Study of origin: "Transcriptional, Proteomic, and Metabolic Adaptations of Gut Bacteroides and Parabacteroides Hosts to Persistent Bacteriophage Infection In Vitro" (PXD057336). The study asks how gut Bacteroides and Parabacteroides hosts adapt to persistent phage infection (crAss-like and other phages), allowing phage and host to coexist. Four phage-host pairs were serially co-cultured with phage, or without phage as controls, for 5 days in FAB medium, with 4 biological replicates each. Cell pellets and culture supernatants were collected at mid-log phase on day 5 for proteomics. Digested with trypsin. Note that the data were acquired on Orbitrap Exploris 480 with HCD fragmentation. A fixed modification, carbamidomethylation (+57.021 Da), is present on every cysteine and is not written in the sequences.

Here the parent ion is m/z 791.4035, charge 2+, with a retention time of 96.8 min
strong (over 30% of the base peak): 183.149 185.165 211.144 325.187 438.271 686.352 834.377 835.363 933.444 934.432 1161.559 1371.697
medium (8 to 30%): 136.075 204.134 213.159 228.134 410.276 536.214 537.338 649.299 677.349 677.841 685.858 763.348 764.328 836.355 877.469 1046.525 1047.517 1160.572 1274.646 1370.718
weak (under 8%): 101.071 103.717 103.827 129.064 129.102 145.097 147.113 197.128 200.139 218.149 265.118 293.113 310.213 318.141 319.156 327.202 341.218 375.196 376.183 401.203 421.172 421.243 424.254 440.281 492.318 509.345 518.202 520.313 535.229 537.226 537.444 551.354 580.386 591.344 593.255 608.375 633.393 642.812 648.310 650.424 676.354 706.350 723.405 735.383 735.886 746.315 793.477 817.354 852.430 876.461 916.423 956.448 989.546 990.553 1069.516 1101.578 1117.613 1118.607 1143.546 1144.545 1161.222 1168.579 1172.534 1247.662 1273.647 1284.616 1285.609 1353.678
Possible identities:
1) ATYEQILSDLTEAK [fairly high]
Modified residues: none | Formula: C69H112N16O26 | Calculated monoisotopic mass: 1580.7934 Da | Mass error: -0.6 ppm | Explained intensity: 4% | Neutral mass: 1580.792 Da | Stretches of unproven order: A1-E4, L7-S8, D9-E12
Peak labels: y1 = 147.11, y2 = 218.15, y6 = 676.35, y8 = 876.46, y9 = 989.55, y10 = 1117.61, b5 = 593.26, b6 = 706.35, y1-H2O = 129.10, y2-H2O = 200.14, b3-H2O = 318.14, a2 = 145.10, imm Q = 101.07, imm Y = 136.08
Apparently also in the isolation window: LVPINLVADICGNGK, 2+, precursor 791.94. Ions: y2 = 204.13, b2 = 213.16, b3 = 310.21, y4 = 375.20, y5 = 535.23, b5 = 537.34, y6 = 648.31, b6 = 650.42, y8 = 834.38, y9 = 933.44, y10 = 1046.53, y11 = 1160.57